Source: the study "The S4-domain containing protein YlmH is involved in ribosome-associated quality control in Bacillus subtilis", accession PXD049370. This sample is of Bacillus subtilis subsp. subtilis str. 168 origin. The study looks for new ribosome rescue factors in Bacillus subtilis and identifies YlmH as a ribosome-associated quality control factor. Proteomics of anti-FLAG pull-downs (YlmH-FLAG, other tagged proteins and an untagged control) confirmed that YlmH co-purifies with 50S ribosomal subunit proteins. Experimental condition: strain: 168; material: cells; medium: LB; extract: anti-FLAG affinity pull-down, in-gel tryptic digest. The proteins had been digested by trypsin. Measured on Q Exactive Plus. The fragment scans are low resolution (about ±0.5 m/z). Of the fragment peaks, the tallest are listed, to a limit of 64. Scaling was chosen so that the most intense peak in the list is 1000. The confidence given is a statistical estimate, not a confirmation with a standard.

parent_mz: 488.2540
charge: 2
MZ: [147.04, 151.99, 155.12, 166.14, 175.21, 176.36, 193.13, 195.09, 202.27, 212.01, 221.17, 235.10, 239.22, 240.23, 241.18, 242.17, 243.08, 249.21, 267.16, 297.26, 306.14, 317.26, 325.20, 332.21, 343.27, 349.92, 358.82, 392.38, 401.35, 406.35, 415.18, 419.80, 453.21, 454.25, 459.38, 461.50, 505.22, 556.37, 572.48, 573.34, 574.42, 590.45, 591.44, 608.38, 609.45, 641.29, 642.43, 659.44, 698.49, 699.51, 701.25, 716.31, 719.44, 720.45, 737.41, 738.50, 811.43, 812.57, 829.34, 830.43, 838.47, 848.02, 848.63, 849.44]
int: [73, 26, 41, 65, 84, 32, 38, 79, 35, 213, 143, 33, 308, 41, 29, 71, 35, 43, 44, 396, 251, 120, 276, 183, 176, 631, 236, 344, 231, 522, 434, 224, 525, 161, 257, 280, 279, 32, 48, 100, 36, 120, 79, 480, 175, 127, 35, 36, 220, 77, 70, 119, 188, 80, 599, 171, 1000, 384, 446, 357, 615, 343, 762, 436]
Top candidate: HTQ[Deamidated]HPGGLK
Conf.: confident, 98%
Modified residues: deamidation on Q3 | Matched intensity: 44% | Backbone bonds with an ion: 7 of 8 | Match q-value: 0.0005 | Protein match: Large ribosomal subunit protein uL13 (rplM, P70974) | Residues: 78-86 | Measured neutral mass: 974.493 Da | Order not shown by the fragments: P5-G6
Interpreted peaks:
147.04	y1
221.17	b2-18
239.22	b2
242.17	y2-18
317.26	y3
358.82	b7^2+
415.18	b8^2+
419.80	y8^2+
505.22	b4
608.38	y6
609.45	y6 isotope
641.29	b6-18
659.44	b6
716.31	b7
719.44	y7-18
737.41	y7
738.50	y7 isotope
811.43	b8-18
812.57	b8-18 isotope
829.34	b8
838.47	y8